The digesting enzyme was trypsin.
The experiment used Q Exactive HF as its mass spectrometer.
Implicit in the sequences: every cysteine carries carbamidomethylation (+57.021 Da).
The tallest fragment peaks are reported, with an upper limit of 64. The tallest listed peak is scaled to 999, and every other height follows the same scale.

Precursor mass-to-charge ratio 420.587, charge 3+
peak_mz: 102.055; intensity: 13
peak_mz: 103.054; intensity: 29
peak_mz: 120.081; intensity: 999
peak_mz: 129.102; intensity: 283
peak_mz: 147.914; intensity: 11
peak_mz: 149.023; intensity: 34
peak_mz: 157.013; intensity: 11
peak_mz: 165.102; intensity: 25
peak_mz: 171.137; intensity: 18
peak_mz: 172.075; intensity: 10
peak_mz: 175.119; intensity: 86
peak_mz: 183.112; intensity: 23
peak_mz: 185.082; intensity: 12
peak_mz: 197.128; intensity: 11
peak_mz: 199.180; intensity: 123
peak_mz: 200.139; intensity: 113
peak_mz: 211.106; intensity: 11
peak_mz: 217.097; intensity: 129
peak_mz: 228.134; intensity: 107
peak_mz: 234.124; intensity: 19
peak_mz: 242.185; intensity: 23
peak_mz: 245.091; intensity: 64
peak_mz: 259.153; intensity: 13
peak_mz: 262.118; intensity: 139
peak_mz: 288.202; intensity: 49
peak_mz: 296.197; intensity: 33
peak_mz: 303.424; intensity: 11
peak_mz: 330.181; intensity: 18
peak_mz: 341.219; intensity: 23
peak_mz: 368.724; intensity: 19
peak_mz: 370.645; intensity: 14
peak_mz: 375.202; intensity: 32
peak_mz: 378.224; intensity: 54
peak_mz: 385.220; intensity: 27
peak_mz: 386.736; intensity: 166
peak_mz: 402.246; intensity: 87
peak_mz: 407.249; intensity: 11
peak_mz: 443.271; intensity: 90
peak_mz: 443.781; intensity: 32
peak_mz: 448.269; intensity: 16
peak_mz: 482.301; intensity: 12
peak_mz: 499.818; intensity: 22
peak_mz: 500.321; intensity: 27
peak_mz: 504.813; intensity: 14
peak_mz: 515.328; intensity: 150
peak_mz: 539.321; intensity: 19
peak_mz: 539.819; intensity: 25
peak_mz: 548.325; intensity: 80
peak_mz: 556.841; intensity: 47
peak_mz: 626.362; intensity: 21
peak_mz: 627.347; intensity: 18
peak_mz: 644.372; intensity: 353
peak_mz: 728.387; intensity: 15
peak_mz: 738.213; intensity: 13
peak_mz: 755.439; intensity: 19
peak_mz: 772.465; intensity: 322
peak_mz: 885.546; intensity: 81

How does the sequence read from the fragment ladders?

The precursor m/z of 420.587 at charge 3+ translates to a neutral mass of 1258.739 Da.

y fragments, read from the C-terminus, starting with one water and one proton (19.018):
y1 175.119: +156.101 = R
y2 288.202: +113.083 = L/I
y3 402.246: +114.044 = N
y4 515.328: +113.082 = L/I
y5 644.372: +129.044 = E
y6 772.465: +128.093 = K
y7 885.546: +113.081 = L/I
Subtract the last y ion from the whole peptide (MH+): 374.20 = a stretch that the mass alone does not identify

From a start of one proton (1.007), the b ions read from the N-terminal end:
b2 262.118: +261.111 = perhaps F + N (order unknown)
b3 375.202: +113.084 = L/I

These steps get as far as [gap 261.111]LLKELNLR, leaving the gaps open. Any L could be I.

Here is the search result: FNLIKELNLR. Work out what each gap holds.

261.111 Da is FN, whose residues add up to 261.111.
Peptide mass: 1258.740 Da (calculated).

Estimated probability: 0.99
Peak assignments: y1 175.119 | y2 288.202 | y3 402.246 | y4 515.328 | y5 644.372 | y6 772.465 | y6^2 386.736 | y7 885.546 | y8^2 499.818 | y9^2 556.841 | b2 262.118 | b3 375.202 | y3-NH3 385.220 | y5-H2O 626.362 | y5-NH3 627.347 | y6-NH3 755.439 | y6-NH3^2 378.224 | y9-NH3^2 548.325 | b2-NH3 245.091 | b6-NH3 728.387 | a2 234.124 | NL-CO internal 200.139 | NL internal 228.134 | IK internal 242.185 | NLI internal 341.219 | E immonium 102.055 | F immonium 120.081